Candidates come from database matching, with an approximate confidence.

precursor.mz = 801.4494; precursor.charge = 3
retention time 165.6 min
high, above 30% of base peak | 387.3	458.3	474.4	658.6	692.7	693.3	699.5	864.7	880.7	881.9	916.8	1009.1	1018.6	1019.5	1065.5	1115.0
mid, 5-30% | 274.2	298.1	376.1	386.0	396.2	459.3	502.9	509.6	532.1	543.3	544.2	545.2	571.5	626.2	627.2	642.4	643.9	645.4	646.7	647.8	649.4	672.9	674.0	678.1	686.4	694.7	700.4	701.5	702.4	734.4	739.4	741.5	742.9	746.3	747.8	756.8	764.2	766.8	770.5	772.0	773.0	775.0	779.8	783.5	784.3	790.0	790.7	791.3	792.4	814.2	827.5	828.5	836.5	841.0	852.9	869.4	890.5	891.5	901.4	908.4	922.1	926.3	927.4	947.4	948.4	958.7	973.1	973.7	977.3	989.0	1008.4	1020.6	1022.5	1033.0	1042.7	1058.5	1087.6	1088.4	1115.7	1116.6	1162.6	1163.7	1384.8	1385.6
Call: (tmt)-TVLTFVGAPEAC(cam)VQ(deam)GALALVR
How sure: fairly confident, 95%
Could also be: none
PTMs: a TMT 6/10/11-plex tag on the N-terminus, carbamidomethylation on C12 and deamidation on Q14
Theoretical neutral mass: 2401.3242 Da
Share of listed intensity explained: 48%
Bonds covered: 16 of 20
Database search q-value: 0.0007
From protein: Formimidoyltransferase-cyclodeaminase (PAPYR_10839, A0ABQ8U6W1)
Position in protein: 47-67
Residues the ladder does not order: T1-L3, T4-F5, E10-A11
Matched peaks: 274.2 y_2, 387.3 y_3, 396.2 b_5^2, 458.3 y_4, 459.3 y_4 isotope, 474.4 b_7^2, 543.3 b_3, 544.2 y_10^2, 571.5 y_5, 642.4 y_6, 658.6 b_11^2, 693.3 y_13^2, 699.5 y_7, 700.4 y_7 isotope, 756.8 y_15^2, 828.5 y_8, 890.5 b_6, 891.5 b_6 isotope, 916.8 b_16^2, 927.4 y_9, 973.1 b_17^2, 1018.6 b_8, 1019.5 b_8 isotope, 1065.5 b_19^2, 1087.6 y_10 or a_9, 1115.0 b_20^2, 1115.7 b_9, 1384.8 y_13, 1385.6 y_13 isotope

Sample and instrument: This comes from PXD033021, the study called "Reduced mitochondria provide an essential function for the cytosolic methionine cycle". Organism(s): Paratrimastix pyriformis. Experimental condition: material: cells; tmt channels: differential centrifugation subcellular fractions (LOPIT). Cleaved with trypsin. Fragmentation by CID; spectra measured on Orbitrap Fusion. Fragment m/z values are accurate only to about 0.5.